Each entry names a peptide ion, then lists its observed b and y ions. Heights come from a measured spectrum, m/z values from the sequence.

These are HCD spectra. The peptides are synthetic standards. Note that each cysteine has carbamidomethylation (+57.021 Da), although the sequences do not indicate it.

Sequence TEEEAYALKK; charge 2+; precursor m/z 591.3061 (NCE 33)
-----
- 147.113 31 y1
- 231.098 79 b2
- 275.208 21 y2
- 360.140 14 b3
- 388.292 10 y3
- 459.329 17 y4
- 476.261 10 y8 2+
- 540.782 10 y9 2+
- 622.392 17 y5
- 693.429 28 y6
- 822.472 38 y7
- 951.515 100 y8
- 1080.557 7 y9
-----

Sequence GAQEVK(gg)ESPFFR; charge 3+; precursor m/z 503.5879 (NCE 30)
-----
- 129.066 20 b2
- 175.119 15 y1
- 257.124 11 b3
- 283.658 36 y4 2+
- 322.187 11 y2
- 327.174 5 y5 2+
- 386.167 10 b4
- 469.256 21 y3
- 485.235 8 b5
- 512.764 25 y7 2+
- 562.298 12 y8 2+
- 566.309 100 y4
- 653.341 51 y5
- 727.373 4 b6
- 782.383 44 y6
- 856.416 4 b7
- 1024.521 7 y7
-----

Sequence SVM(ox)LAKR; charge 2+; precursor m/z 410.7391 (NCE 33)
-----
- 175.119 64 y1
- 187.108 52 b2
- 244.171 2 y4 2+
- 303.214 14 y2
- 317.689 40 y5 2+
- 334.143 22 b3
- 367.223 12 y6 2+
- 374.251 58 y3
- 487.335 100 y4
- 634.370 96 y5
-----